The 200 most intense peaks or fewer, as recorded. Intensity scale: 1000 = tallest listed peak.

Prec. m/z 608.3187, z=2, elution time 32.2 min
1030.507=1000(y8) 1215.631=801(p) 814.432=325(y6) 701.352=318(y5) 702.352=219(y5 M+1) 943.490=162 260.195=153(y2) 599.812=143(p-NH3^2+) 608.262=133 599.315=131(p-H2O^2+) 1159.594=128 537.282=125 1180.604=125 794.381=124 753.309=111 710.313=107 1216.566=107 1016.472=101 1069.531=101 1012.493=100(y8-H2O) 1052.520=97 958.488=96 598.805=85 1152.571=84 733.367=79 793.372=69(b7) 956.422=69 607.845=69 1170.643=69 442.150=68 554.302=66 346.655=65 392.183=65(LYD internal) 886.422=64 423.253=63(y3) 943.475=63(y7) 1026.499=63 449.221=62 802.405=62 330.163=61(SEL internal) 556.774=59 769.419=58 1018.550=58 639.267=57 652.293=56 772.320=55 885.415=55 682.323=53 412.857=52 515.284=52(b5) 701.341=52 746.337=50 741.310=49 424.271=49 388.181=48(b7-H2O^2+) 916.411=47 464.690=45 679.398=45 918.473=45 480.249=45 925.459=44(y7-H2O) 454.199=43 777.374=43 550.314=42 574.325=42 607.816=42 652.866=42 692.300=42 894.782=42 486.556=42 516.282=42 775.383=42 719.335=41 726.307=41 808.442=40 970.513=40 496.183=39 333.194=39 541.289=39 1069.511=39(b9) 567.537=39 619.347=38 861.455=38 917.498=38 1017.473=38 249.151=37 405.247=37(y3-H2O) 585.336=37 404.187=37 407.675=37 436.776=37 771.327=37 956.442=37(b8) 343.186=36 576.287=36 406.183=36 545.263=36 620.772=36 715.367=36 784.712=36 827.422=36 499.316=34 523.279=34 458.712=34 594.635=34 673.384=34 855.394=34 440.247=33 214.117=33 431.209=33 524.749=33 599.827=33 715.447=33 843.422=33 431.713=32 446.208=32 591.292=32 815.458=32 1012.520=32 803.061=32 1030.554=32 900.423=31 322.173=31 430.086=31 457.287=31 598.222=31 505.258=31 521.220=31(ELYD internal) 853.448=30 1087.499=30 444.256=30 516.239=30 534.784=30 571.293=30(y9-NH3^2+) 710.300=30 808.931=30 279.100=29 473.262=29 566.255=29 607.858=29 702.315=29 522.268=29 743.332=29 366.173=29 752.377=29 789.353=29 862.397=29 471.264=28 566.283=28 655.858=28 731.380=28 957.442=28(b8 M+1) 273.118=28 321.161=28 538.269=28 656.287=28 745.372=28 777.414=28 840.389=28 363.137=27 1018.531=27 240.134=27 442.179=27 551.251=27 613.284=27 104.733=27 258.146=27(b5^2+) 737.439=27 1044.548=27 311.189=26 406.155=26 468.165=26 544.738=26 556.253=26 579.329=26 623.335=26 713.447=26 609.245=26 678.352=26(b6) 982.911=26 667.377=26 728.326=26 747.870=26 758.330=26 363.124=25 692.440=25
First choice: GKSELYDYLK (almost certain)
PTMs: none
Theoretical neutral mass: 1214.6183 Da
Error: +3.7 ppm
Matched intensity: 35%
Protein: UDP-N-acetylmuramoyl-tripeptide--D-alanyl-D-alanine ligase (murF, A0A3M7LBW2)
Residues: 192-201
Protein's organism: Chryseobacterium nematophagum
Neutral mass: 1214.623 Da
Stretches of unproven order: G1-K2

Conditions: Species sampled: Chryseobacterium nematophagum. Recorded for this sample: material: culture supernatant (secreted proteins); time: overnight culture; extract: TCA precipitation. Proteolysis was carried out with trypsin. Instrument for these spectra: timsTOF HT.